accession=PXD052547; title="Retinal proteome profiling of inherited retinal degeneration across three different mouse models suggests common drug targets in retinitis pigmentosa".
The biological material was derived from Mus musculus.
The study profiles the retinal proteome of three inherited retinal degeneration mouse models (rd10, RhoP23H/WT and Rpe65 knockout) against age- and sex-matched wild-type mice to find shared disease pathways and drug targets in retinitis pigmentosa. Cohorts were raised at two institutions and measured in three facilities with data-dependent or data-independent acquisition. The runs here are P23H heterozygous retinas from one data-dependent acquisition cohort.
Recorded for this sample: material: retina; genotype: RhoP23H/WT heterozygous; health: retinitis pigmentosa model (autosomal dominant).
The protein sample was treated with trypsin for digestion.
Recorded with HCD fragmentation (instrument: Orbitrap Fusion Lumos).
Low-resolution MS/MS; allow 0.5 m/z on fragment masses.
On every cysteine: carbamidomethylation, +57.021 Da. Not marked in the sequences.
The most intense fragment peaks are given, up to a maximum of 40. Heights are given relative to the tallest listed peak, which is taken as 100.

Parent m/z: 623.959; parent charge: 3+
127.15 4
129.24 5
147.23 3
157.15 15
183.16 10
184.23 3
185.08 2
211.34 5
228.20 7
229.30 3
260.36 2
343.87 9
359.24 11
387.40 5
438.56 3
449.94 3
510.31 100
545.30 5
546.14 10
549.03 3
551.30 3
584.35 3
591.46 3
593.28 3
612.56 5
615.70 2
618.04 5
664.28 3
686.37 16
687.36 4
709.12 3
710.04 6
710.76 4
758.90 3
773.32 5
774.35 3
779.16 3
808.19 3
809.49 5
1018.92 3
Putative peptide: SGKYDLDFK[+43.0058]SPDDPSR 40%
Precursor neutral mass: 1868.855 Da
Marked peaks: y_6 = 686.37, y_1-H2O = 157.15, y_3 = 359.24, y_9++ = 546.14, y_6++ = 343.87, y_7++ = 387.40, y_7 = 773.32, y_6 iso1 = 687.36, b_2-H2O = 127.15, b_5 = 551.30, b_6 = 664.28, y_7 iso1 = 774.35